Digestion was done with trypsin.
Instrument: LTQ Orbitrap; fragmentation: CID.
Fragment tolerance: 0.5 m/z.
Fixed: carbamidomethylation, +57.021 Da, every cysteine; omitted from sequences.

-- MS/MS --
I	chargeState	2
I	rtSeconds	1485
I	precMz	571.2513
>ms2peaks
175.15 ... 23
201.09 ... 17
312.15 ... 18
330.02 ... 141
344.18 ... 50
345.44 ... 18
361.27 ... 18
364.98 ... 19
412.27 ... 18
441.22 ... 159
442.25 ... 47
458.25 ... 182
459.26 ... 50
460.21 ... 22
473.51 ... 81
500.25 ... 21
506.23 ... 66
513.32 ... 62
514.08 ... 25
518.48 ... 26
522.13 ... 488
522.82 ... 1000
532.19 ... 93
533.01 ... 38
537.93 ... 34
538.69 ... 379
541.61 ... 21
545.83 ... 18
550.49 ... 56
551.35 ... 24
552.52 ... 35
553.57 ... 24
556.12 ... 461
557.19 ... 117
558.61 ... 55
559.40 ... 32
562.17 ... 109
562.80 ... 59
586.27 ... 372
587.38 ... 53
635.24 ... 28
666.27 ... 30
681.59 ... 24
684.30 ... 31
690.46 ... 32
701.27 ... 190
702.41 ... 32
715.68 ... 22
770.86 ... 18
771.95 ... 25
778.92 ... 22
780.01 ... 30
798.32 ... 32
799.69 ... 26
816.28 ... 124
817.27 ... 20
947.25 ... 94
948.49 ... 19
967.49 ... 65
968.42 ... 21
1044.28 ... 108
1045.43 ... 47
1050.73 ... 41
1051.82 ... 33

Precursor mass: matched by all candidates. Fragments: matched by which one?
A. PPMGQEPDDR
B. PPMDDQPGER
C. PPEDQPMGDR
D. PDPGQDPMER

Selected: B, PPMDDQPGER. Matched b and y ion counts: 6 for A, 13 for B, 5 for C and 5 for D.

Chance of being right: 0.99
Labelled peaks: 175.15: y1, 458.25: y4, 586.27: y5, 701.27: y6, 816.28: y7, 947.25: y8, 1044.28: y9, 522.82: y9 2+, 441.22: b4, 556.12: b5, 967.49: b9, 344.18: y3-NH3, 798.32: y7-H2O, 666.27: b6-H2O, 562.17: prec-H2O 2+, 442.25: b4 iso1, 459.26: y4 iso1, 557.19: b5 iso1, 587.38: y5 iso1, 702.41: y6 iso1, 817.27: y7 iso1, 968.42: b9 iso1, 1045.43: y9 iso1